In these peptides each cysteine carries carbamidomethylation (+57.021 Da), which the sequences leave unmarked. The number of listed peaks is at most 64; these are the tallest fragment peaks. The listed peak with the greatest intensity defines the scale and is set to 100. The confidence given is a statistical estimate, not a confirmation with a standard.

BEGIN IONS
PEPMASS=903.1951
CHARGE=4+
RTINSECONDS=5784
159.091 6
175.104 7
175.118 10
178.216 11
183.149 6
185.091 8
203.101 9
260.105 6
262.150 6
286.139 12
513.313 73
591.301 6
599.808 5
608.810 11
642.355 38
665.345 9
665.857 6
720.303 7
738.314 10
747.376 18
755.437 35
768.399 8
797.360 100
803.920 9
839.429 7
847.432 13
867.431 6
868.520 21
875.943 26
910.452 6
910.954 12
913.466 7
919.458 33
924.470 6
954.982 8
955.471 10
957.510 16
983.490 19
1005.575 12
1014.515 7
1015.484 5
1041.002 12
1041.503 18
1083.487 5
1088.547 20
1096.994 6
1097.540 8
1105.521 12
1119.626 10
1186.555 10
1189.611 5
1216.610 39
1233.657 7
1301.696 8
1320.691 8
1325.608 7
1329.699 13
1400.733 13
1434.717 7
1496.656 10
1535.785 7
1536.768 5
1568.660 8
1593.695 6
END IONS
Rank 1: TTTWTRPIMQLAEDGASGSATNSNNHLIEPQIR
Estimated confidence: 99%
Modifications: none
Measured neutral mass: 3608.751 Da
Residues the ladder does not order: T3-R6, P7-I8, T21-N22, P30-I32
Explained peaks:
imm. W: 159.091
a2: 175.104
y1: 175.118
b2-H2O: 185.091
b2: 203.101
internal MQ: 260.105
b3-H2O: 286.139
y4: 513.313
b10-H2O²⁺: 599.808
b10²⁺: 608.810
y5: 642.355
b11²⁺: 665.345
b6: 747.376
y6: 755.437
y13²⁺: 768.399
y14²⁺: 803.920
y15²⁺: 847.432
y16-NH3²⁺: 867.431
y7: 868.520
y16²⁺: 875.943
y17-H2O²⁺: 910.452
y17-NH3²⁺: 910.954
y17²⁺: 919.458
y18²⁺: 954.982
b8: 957.510
y19²⁺: 983.490
y8: 1005.575
y20²⁺: 1041.002
y20²⁺ iso1: 1041.503
b9: 1088.547
y21-NH3²⁺: 1096.994
y21²⁺: 1105.521
y9: 1119.626
b10: 1216.610
y10: 1233.657
a11: 1301.696
y11: 1320.691
b11: 1329.699
b12: 1400.733
y13: 1535.785

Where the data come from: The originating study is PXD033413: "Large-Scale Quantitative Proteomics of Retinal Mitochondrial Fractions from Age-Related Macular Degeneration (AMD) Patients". The sample originates from Homo sapiens. Recorded for this sample: material: retinal pigment epithelium, organelle-enriched fraction; clinical group: no AMD (Minnesota Grading System stage 1). Enzymatic digestion was performed using trypsin. Recorded on Orbitrap Fusion Lumos.